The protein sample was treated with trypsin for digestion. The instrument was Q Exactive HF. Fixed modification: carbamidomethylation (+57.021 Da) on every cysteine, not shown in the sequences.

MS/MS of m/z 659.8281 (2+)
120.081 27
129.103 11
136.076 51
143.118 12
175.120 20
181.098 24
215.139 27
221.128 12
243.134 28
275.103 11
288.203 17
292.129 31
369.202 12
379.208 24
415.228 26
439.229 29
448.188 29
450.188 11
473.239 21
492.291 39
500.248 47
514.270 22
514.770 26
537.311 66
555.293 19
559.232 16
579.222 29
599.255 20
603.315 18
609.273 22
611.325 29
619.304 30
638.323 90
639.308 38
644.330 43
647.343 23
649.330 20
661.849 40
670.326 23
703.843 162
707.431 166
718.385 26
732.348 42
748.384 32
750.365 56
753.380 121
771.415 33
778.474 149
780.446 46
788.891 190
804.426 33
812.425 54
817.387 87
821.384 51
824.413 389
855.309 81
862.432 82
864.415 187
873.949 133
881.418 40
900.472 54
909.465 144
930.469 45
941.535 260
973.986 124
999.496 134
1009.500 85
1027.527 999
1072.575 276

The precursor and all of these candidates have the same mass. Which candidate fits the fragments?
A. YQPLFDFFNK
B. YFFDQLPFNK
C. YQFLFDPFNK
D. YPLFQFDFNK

A, peptide YQPLFDFFNK. b and y ions matched: 8 for A, 0 for B, 3 for C and 2 for D.

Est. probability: 99%
Ions assigned: y_4+ = 555.293, y_5+ = 670.326, y_6+ = 817.387, y_7+ = 930.469, y_8+ = 1027.527, y_8++ = 514.270, b_2+ = 292.129, b_5+ = 649.330, y_1-H2O+ = 129.103, y_8-H2O+ = 1009.500, b_2-NH3+ = 275.103, PLFD internal = 473.239, F immonium = 120.081, Y immonium = 136.076, y_8++ isotope = 514.770